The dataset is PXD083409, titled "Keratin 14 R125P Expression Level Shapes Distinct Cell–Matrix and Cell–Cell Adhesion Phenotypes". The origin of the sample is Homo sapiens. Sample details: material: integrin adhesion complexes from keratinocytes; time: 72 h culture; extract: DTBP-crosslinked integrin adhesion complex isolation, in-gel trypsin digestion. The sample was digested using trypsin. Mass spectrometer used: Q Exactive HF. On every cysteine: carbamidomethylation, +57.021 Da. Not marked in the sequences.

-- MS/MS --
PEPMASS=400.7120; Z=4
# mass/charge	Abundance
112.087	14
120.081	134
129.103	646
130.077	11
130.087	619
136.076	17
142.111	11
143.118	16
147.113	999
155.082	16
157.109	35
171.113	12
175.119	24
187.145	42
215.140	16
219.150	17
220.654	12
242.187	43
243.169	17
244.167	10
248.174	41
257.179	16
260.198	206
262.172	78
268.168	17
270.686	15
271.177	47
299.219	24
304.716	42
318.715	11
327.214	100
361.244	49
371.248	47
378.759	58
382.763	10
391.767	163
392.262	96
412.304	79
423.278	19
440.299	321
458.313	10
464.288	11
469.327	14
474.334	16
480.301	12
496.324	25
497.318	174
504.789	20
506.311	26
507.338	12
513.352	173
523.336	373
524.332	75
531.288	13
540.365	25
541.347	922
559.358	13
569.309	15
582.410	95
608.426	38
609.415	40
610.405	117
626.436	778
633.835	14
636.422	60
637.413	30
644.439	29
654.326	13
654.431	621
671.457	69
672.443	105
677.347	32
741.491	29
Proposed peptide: FVSEEHRDLALQR
Match confidence: 90%
Close rivals: n/a
Chemical formula: C69H110N22O22
Precursor mass error: +1.5 ppm
Share of listed intensity explained: 4%
Protein's organism: Homo sapiens
Precursor neutral mass: 1598.819 Da
Order not shown by the fragments: F1-V2, H6-Q12
Annotated peaks: 175.119 (y1+), 504.789 (y8++), 569.309 (y9++), 633.835 (y10++), 677.347 (y11++), 157.109 (y1-H2O+), 219.150 (a2+), 112.087 (imm R-NH3), 120.081 (imm F)